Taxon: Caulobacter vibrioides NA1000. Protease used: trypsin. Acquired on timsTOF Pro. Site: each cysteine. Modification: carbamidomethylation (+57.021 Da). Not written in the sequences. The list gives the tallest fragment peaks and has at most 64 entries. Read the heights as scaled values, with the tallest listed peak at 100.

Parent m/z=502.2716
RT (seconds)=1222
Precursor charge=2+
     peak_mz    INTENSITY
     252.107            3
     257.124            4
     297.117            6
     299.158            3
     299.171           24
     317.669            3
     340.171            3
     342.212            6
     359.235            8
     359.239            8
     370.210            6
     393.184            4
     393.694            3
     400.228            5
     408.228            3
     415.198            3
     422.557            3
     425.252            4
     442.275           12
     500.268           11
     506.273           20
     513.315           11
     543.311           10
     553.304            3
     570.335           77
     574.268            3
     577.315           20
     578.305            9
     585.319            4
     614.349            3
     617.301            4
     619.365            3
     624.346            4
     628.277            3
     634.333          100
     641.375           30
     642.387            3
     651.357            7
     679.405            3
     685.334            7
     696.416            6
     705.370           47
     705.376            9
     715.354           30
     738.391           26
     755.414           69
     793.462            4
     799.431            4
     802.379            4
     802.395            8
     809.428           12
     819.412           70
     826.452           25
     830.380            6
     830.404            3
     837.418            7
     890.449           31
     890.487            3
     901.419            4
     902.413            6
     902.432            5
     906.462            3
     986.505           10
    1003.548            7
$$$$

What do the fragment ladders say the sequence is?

Precursor neutral mass is 1002.529 Da (m/z 502.2716, charge state 2+).

y series | from C-terminus | start H2O + H+ (19.018):
y 359.239: +340.221 = residues left unassigned
y 506.273: +147.034 = M(+15.99)
y 577.315: +71.042 = A
y 634.333: +57.018 = G
y 705.370: +71.037 = A
y 819.412: +114.042 = N
y 890.449: +71.037 = A
Step from the last y ion to MH+: 113.09 = L/I

Take a proton (1.007) as the start and read the b series from the N-terminus:
b 299.171: +298.164 = residues left unassigned
b 370.210: +71.039 = A

Partial sequence: LANAGAM(ox)<340.221>. Leu and Ile weigh the same, so both are written L.

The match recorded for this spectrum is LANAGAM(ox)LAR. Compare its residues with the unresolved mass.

LAR weighs 340.222, for the gap of 340.221.
The peptide's calculated mass is 1002.528 Da.

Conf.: 99%
Fragment matches: 634.333 -> y6+, 570.335 -> y6-CH4SO+, 819.412 -> y8+, 755.414 -> y8-CH4SO+, 705.370 -> y7+, 890.449 -> y9+, 641.375 -> y7-CH4SO+, 826.452 -> y9-CH4SO+, 299.171 -> b3+, 577.315 -> y5+, 506.273 -> y4+, 442.275 -> y4-CH4SO+, 513.315 -> y5-CH4SO+, 359.239 -> y3+, 370.210 -> b4+, 342.212 -> y3-NH3+, 257.124 -> internal-ANA, 617.301 -> y6-NH3+, 317.669 -> y6++, 628.277 -> b7-NH3+